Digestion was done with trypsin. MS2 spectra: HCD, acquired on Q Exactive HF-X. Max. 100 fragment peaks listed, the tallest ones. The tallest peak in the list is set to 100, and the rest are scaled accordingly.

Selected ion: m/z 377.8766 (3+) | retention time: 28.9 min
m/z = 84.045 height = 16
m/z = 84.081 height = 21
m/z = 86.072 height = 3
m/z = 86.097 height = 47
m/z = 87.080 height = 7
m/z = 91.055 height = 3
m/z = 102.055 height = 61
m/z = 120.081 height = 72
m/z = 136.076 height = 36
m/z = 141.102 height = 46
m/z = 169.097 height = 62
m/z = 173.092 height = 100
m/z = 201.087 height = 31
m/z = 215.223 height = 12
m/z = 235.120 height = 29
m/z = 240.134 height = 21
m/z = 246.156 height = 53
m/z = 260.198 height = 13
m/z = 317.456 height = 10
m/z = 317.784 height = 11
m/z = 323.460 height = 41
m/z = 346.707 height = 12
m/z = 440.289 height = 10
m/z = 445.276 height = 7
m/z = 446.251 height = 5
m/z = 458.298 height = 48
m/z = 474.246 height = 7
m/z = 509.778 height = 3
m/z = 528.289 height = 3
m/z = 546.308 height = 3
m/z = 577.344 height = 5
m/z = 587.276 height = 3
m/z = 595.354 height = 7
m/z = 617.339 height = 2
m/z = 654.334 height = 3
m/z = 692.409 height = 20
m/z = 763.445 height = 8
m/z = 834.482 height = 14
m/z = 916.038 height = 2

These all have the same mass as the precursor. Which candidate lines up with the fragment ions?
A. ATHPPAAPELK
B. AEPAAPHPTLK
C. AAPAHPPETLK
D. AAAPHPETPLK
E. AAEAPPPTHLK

Option B.

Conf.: 99%
Fragment ions:
260.20: y_2
458.30: y_4
595.35: y_5
692.41: y_6
346.71: y_6(2+)
763.45: y_7
834.48: y_8
201.09: b_2
440.29: y_4-H2O
577.34: y_5-H2O
173.09: a_2
240.13: PAA internal
474.25: PAAPH internal
84.05: immonium E-H2O
84.08: immonium K-NH3
86.10: immonium L/I
102.06: immonium E